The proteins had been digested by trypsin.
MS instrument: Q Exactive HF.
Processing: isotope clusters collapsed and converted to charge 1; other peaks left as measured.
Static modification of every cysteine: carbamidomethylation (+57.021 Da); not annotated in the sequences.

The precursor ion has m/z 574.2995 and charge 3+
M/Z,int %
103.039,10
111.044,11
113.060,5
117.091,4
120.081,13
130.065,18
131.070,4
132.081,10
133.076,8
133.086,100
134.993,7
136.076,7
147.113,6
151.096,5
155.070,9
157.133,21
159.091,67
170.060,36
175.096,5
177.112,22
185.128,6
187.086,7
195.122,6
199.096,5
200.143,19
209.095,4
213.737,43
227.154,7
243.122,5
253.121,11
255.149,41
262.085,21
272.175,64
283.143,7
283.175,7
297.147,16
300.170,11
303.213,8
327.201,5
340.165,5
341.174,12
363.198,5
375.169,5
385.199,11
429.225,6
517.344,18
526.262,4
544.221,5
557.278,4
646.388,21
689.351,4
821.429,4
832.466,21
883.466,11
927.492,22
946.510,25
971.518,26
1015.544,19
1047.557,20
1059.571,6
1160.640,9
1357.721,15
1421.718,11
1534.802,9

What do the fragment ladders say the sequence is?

In neutral form, the 3+ precursor at m/z 574.2995 has a mass of 1719.877 Da.

From the C-terminus, the y series, with water plus one proton (19.018) as its origin:
y1 147.113: +128.095 = K
y2 303.213: +156.100 = R
y4 517.344: +214.131 = tentatively L/I + T, order unknown
y5 646.388: +129.044 = E
y6 832.466: +186.078 = W
y7 946.510: +114.044 = N
y8 1047.557: +101.047 = T
y9 1160.640: +113.083 = L/I
y? 1421.718: +261.078 = tentatively C(+57.02) + T, or M(+15.99) + N, order unknown
y? 1534.802: +113.084 = L/I
From the last y ion to the intact peptide (MH+): 186.08 = W

Sequence with mass gaps: WL(261.078 Da)LTNWE(214.131 Da)RK. I and L are not distinguished.

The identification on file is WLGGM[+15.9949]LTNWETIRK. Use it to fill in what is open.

261.078 Da is GGM[+15.9949], whose residues add up to 261.078.
214.131 Da is TI, whose residues add up to 214.132.
Total: 1719.877 Da calculated, 1719.877 Da from the precursor.

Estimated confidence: confident
Assigned peaks:
147.113,y1
303.213,y2
517.344,y4
646.388,y5
832.466,y6
946.510,y7
1047.557,y8
1160.640,y9
1421.718,y12
1534.802,y13
300.170,b2
1357.721,y12-CH4SO
272.175,a2
262.085,internal GGM[+15.9949]
375.169,internal LGGM[+15.9949]
159.091,imm W